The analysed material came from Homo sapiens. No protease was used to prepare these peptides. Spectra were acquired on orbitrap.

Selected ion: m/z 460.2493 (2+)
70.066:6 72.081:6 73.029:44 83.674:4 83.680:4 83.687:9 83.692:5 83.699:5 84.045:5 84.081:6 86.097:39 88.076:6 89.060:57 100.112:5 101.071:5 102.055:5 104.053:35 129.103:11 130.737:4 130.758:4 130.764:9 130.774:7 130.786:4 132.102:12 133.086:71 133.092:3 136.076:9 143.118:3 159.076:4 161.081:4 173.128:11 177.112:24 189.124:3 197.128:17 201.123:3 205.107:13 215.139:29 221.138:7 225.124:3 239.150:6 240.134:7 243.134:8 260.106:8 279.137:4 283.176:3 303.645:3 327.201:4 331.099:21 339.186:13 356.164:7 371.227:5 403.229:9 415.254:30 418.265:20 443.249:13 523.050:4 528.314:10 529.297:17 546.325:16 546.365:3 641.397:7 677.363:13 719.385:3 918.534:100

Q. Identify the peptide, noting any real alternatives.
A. ELMQKTGL (99%)

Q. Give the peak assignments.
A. 84.045: imm. E-H2O; 84.081: imm. K-NH3; 86.097: imm. L/I; 101.071: imm. Q; 102.055: a1; 104.053: imm. M; 132.102: y1; 189.124: y2; 201.123: y4-NH3(2+); 215.139: a2; 225.124: b2-H2O; 243.134: b2; 339.186: y6(2+); 356.164: b3-H2O; 418.265: y4; 528.314: y5-H2O; 529.297: y5-NH3; 546.325: y5; 677.363: y6

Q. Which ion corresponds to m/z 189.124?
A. That's y2 at m/z 189.124, in other words the last 2 residues (GL), charge 1+.

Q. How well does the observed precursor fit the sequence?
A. The m/z should be 460.2495 in theory, so the error is -0.4 ppm.

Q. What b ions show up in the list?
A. b2.

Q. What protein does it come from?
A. Serine/threonine-protein kinase PRP4 homolog (PRP4K, Q13523), residues 723 to 730.